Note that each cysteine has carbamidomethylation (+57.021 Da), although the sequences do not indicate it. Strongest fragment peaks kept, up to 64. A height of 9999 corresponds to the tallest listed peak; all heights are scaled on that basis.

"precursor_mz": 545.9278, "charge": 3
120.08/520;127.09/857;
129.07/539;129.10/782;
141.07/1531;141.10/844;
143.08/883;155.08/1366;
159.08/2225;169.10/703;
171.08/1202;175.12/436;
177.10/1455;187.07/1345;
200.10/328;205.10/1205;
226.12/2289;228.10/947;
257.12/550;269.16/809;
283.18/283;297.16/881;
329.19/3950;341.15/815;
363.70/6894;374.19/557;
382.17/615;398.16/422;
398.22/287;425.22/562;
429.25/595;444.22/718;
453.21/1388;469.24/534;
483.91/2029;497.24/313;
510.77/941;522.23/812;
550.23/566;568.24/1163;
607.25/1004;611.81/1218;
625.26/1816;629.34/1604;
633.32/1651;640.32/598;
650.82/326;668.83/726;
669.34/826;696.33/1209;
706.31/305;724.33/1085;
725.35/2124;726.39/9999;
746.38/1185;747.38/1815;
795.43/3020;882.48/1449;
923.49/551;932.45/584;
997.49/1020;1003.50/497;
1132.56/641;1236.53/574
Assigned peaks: 175.12 -> y1+, 329.19 -> y3+, 444.22 -> y4+, 629.34 -> y6+, 726.39 -> y7+, 363.70 -> y7++, 882.48 -> y9+, 997.49 -> y10+, 611.81 -> y13++, 640.32 -> y14++, 668.83 -> y15++, 725.35 -> y16++, 483.91 -> y16+++, 187.07 -> b2+, 568.24 -> b7+, 550.23 -> b7-H2O+, 159.08 -> a2+, 127.09 -> GP-CO internal, 129.07 -> GA internal, 143.08 -> P[Oxidation]G-CO internal, 155.08 -> GP internal, 171.08 -> P[Oxidation]G internal, 226.12 -> PGA internal, 228.10 -> P[Oxidation]GG internal, 283.18 -> PGK internal, 341.15 -> PGAD internal, 382.17 -> P[Oxidation]GGPG internal, 398.16 -> PGADG internal, 453.21 -> P[Oxidation]GGPGA internal, 669.34 -> y15++ 13C
Match: GEP[Oxidation]GGPGADGVPGKDGPR
Match confidence: 90%
Modified residues: oxidation on P3; Precursor error: -2.0 ppm; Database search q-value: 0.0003; Protein: Collagen alpha-1(III) chain (COL3A1, P02461); Protein positions: 744-761; Protein's organism: Homo sapiens; Precursor neutral mass: 1634.762 Da; Order not fixed by the main ion series: G1-E2, P6-G7, G10-V11, G13-K14, G16-P17

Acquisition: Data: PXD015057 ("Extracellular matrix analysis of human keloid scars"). The origin of the sample is Homo sapiens. Sample details: material: dermis (de-epithelialized skin); extract: 4 M guanidine hydrochloride (integral ECM fraction). Enzymatic digestion was performed using trypsin. Analysis was carried out on Q Exactive.